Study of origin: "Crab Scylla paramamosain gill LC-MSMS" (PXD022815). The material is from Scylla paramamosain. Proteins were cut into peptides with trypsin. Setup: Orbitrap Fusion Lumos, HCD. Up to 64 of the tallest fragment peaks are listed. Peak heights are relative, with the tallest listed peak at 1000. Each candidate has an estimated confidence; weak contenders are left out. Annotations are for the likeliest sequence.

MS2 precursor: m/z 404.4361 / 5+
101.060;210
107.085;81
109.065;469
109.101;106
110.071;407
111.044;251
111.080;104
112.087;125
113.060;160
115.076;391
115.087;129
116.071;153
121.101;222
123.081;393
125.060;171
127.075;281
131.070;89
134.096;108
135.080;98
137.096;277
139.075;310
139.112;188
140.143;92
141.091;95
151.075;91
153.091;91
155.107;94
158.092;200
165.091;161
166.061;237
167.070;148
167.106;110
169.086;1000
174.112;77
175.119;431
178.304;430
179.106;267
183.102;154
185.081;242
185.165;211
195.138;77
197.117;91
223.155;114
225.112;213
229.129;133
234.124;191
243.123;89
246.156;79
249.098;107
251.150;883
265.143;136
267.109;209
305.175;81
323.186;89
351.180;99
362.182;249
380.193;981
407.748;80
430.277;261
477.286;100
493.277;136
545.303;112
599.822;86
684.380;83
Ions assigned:
175.119,y1+
246.156,y2+
430.277,y4+
545.303,y5+
407.748,y7++
251.150,b2+
380.193,b3+
493.277,b4+
158.092,y1-NH3+
229.129,y2-NH3+
684.380,y6-NH3+
477.286,y8-NH3++
362.182,b3-H2O+
223.155,a2+
110.071,immonium H
112.087,immonium R-NH3
Plausible peptides:
1. IHEIVLVEDRIRDAIAR (99%)
PTMs: none
Elemental formula: C88H152N28O26
Calculated monoisotopic mass: 2017.1433 Da
Error: +0.4 ppm
Share of listed intensity explained: 32%
Source protein: Cryptocyanin (O3P69_003807, A0AAW0UDJ7)
Residues: 310-326
Residues the ladder does not order: I1-H2, V5-R10, I11-R12, A14-I15